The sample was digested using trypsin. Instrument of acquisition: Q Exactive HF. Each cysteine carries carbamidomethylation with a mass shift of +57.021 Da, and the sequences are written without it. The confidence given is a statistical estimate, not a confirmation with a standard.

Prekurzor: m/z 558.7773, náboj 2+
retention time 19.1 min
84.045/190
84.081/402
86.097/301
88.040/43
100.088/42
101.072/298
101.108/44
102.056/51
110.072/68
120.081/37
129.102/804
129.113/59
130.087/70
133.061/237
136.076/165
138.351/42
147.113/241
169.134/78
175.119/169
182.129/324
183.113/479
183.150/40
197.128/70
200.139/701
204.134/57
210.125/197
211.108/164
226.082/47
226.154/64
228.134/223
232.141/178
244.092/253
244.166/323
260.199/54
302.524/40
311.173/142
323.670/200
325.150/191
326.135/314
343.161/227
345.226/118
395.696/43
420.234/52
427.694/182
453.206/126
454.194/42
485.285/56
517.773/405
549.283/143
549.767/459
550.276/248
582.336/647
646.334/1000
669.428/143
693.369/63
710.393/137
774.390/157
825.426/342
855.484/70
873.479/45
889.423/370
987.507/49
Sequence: QVDQPGM[+15.9949]IGR
Confidence: very strong
Mods: oxidation on M7 | Molecular formula: C45H77N15O16S | Calculated mass: 1115.5393 Da | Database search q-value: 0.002 | Observed mass: 1115.540 Da | Order not shown by the fragments: Q1-V2, G6-M7
Matched peaks: {"y1": 175.119, "y2": 232.141, "y3": 345.226, "y5": 549.283, "y6": 646.334, "y6^2": 323.670, "y7": 774.390, "y8": 889.423, "b2": 228.134, "b3": 343.161, "y5-CH4SO": 485.285, "y6-CH4SO": 582.336, "y7-CH4SO": 710.393, "y8-CH4SO": 825.426, "b2-H2O": 210.125, "b2-NH3": 211.108, "b3-H2O": 325.150, "b3-NH3": 326.135, "b4-H2O": 453.206, "b4-NH3": 454.194, "a1": 101.072, "a2": 200.139, "prec-H2O^2": 549.767, "internal DQ": 244.092, "Imm-Q-NH3": 84.045, "Imm-L/I": 86.097, "Imm-D": 88.040, "Imm-R": 129.113}